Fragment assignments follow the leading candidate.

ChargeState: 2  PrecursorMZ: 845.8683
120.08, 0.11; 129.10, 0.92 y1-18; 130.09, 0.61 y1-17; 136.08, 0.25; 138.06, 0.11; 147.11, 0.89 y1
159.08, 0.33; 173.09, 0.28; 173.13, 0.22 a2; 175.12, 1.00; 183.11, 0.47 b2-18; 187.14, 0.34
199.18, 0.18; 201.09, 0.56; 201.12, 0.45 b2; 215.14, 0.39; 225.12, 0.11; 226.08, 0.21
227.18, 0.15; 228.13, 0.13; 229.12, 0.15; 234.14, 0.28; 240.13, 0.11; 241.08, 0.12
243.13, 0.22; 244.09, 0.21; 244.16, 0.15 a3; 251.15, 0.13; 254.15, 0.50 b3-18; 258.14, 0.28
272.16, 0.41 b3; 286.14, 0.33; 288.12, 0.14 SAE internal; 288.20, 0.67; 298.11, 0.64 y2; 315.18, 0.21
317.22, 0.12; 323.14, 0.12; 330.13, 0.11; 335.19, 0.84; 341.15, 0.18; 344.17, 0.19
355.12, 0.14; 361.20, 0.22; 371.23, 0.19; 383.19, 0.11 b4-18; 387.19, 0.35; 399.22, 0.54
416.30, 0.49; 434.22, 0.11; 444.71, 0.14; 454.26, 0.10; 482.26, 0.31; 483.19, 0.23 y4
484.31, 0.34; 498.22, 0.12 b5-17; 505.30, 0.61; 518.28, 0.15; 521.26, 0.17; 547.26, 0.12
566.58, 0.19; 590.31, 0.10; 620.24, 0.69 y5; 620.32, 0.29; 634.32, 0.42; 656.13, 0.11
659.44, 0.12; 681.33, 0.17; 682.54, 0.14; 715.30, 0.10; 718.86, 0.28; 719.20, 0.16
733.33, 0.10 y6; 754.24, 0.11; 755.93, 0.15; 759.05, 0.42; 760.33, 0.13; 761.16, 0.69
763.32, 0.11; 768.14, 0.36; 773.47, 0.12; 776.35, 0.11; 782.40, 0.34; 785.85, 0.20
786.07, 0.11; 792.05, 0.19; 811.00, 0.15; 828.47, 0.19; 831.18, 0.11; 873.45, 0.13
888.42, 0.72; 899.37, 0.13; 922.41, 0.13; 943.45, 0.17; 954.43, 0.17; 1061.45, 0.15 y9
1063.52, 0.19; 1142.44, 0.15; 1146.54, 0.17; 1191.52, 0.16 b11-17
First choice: ISAENDAEQLHNAC(+47.98)K [0.75]

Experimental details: In terms of species, the sample is from Schistosoma mansoni. The digest was prepared with trypsin.